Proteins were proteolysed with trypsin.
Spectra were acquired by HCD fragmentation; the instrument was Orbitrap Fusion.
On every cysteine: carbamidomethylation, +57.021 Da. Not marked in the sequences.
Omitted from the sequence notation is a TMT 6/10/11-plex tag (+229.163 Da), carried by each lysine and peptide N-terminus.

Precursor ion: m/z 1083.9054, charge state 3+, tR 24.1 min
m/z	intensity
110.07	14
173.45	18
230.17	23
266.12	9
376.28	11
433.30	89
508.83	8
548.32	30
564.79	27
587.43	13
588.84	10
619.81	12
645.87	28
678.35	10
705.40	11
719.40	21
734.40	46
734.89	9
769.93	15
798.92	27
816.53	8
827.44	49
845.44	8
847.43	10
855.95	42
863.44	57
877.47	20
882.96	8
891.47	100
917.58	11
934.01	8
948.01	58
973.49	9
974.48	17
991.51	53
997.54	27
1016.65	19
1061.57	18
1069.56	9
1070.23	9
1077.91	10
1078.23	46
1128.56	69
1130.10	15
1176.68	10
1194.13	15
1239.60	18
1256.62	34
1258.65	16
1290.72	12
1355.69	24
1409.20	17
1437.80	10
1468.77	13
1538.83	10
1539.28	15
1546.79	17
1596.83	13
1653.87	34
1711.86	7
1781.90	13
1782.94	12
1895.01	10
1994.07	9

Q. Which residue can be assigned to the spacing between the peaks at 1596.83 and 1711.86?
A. Subtraction gives 115.03, which matches the residue mass of aspartate (D) (115.03).

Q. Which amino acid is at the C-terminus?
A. That is lysine (K).

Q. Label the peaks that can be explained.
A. y1 +K = 376.28, y2 +G = 433.30, y3 +D = 548.32, y4 +W = 734.40, y5 +E = 863.44, y6 +Q = 991.51, y7 +H = 1128.56, y7++ = 564.79, y8 +Q = 1256.62, y9 +V = 1355.69, y9++ = 678.35, y10 +L = 1468.77, y10++ = 734.89, y12 +GA = 1596.83, y12++ = 798.92, y13 +D = 1711.86, b1 +K = 587.43, b3 +TQ = 816.53, b4 +T = 917.58, b5 +V = 1016.65, b5++ = 508.83, b6 +C = 1176.68, b6++ = 588.84, b7 +N = 1290.72, b7++ = 645.87, b8 +F = 1437.80, b8++ = 719.40, b9 +T = 1538.83, b9++ = 769.93, b10 +D = 1653.87, b10++ = 827.44, b11++ +G = 855.95, b12++ +A = 891.47, b13 +L = 1895.01, b13++ = 948.01, b14 +V = 1994.07, b14++ = 997.54, b15++ +Q = 1061.57, b16++ +H = 1130.10, b17++ +Q = 1194.13, b18++ +E = 1258.65, b20++ +WD = 1409.20, y5-H2O = 845.44, y6-H2O = 973.49, y6-NH3 = 974.48, y8-NH3 = 1239.60, y8-H2O++ = 619.81, b11-NH3++ = 847.43, b12-NH3++ = 882.96, parent-H2O+++ = 1077.91, parent-NH3+++ = 1078.23, internal QH = 266.12, Imm-H = 110.07, tag ion = 230.17

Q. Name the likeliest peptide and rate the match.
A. KTQTVCNFTDGALVQHQEWDGK (99%)

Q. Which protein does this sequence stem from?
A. Fatty acid-binding protein 5 (FABP5, Q01469), residues 82 to 103.